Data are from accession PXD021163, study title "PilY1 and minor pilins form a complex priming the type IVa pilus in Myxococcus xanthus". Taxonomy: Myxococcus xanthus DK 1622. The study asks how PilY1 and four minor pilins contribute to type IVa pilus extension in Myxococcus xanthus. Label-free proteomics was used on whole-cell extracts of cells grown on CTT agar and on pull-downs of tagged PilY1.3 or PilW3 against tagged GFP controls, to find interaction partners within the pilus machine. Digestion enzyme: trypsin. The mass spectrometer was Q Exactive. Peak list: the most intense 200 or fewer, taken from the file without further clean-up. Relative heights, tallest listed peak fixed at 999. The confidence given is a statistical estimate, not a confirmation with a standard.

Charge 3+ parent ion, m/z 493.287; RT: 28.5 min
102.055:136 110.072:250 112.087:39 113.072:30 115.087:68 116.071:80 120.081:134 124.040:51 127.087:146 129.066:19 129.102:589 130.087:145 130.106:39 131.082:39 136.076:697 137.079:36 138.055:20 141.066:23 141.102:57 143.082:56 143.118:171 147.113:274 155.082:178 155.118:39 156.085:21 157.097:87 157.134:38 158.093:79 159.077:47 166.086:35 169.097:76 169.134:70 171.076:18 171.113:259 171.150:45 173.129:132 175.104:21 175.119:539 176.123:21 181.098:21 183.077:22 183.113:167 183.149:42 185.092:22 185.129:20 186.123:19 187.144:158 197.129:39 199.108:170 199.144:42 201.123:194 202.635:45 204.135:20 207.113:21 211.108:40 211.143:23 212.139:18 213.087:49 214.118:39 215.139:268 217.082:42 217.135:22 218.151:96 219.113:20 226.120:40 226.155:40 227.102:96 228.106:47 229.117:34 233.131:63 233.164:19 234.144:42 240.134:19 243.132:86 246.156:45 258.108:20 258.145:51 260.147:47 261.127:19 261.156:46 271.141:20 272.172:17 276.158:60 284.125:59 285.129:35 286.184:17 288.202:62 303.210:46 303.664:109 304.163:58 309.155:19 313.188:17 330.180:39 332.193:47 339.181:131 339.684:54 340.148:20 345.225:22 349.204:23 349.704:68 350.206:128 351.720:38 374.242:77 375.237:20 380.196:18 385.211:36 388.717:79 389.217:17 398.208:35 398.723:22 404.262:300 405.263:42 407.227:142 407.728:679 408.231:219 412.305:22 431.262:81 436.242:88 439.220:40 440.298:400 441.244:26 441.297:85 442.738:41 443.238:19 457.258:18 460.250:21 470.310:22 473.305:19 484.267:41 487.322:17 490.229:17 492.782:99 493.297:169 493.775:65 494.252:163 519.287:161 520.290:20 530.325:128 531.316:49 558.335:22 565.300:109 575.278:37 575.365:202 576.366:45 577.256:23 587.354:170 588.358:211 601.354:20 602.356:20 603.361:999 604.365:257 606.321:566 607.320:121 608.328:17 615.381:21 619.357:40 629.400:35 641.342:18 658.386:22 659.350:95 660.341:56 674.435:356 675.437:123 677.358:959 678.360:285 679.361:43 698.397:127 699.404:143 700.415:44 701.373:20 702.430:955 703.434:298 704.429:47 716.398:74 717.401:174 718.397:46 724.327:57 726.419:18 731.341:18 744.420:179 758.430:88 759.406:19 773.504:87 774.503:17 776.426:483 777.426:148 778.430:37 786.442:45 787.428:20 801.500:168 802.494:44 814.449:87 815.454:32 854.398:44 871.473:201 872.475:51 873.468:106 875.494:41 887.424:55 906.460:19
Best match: RLVAYVVASDTKR [99%]
Mods: none | Formula: C65H112N20O19 | Share of listed intensity explained: 50% | Bonds covered: 8 of 12 | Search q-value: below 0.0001 | Source protein: Non-ribosomal peptide synthase/polyketide synthase (MXAN_4299, Q1D4E9) | Residues: 975-987 | Neutral mass: 1476.839 Da
Peak annotations: 175.119 [y1], 404.262 [y3], 202.635 [y3++], 519.287 [y4], 260.147 [y4++], 606.321 [y5], 303.664 [y5++], 677.358 [y6], 339.181 [y6++], 776.426 [y7], 388.717 [y7++], 875.494 [y8], 440.298 [b4], 603.361 [b5], 702.430 [b6], 351.720 [b6++], 801.500 [b7], 158.093 [y1-NH3], 286.184 [y2-NH3], 659.350 [y6-H2O], 330.180 [y6-H2O++], 759.406 [y7-NH3], 127.087 [b2-NH3++], 212.139 [b4-NH3++], 412.305 [a4], 575.365 [a5], 674.435 [a6], 773.504 [a7], 131.082 [internal AS-CO], 141.066 [internal AS-H2O], 143.118 [internal VA-CO], 159.077 [internal AS], 171.113 [internal VA], 171.150 [internal VV-CO], 199.144 [internal VV], 217.082 [internal DT], 240.134 [internal VAS-H2O], 258.145 [internal VAS], 112.087 [imm(R-NH3)], 136.076 [imm(Y)], 137.079 [imm(Y) M+1], 176.123 [y1 M+1], 304.163 [y5++ M+1], 339.684 [y6++ M+1], 389.217 [y7++ M+1], 405.263 [y3 M+1], 441.297 [b4 M+1], 520.290 [y4 M+1], 576.366 [a5 M+1], 604.365 [b5 M+1], 607.320 [y5 M+1], 608.328 [y5 M+2], 675.437 [a6 M+1], 678.360 [y6 M+1], 679.361 [y6 M+2], 703.434 [b6 M+1], 774.503 [a7 M+1], 777.426 [y7 M+1], 778.430 [y7 M+2]